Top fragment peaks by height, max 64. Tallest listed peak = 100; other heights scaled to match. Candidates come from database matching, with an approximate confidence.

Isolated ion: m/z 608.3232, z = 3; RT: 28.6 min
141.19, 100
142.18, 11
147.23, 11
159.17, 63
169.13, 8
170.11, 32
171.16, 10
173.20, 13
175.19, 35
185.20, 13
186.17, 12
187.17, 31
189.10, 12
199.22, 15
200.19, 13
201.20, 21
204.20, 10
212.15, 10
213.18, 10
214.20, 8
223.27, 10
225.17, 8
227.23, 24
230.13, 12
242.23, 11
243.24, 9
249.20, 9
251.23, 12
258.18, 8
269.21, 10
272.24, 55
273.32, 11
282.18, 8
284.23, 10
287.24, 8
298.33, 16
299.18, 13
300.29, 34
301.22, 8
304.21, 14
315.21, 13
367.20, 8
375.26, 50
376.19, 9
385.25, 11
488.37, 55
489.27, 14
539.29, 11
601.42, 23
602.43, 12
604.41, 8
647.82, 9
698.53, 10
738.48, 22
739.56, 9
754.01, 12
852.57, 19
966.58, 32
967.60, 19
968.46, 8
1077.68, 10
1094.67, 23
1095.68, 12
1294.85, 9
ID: IWQTSLQNNHIIAER, 99%
PTMs: none | Theoretical neutral mass: 1821.9486 Da | Source protein: LDLR chaperone boca (LOC726872, A0A7M7MMB8) | Position in protein: 116-130 | Precursor neutral mass: 1821.948 Da
Assignments: 159.17 [imm(W)] | 272.24 [a2] | 488.37 [y4] | 375.26 [y3] | 175.19 [y1] | 300.29 [b2] | 966.58 [y8] | 601.42 [y5] | 1094.67 [y9] | 738.48 [y6] | 852.57 [y7] | 967.60 [y8 iso1] | 304.21 [y2] | 489.27 [y4 iso1] | 1095.68 [y9 iso1] | 602.43 [y5 iso1] | 698.53 [y12^2] | 739.56 [y6 iso1] | 376.19 [y3 iso1] | 1294.85 [y11] | 647.82 [y11^2] | 282.18 [b2-18] | 287.24 [y2-17] | 604.41 [y10^2]

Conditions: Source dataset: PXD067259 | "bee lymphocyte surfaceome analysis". The origin of the sample is Apis mellifera. Experimental condition: material: hemocytes; extract: cell-surface tryptic shaving peptides. Protease for the digest: trypsin. Fragmentation was carried out by HCD, with Orbitrap Exploris 240 as the instrument. MS2 resolution: low (0.5 m/z tolerance).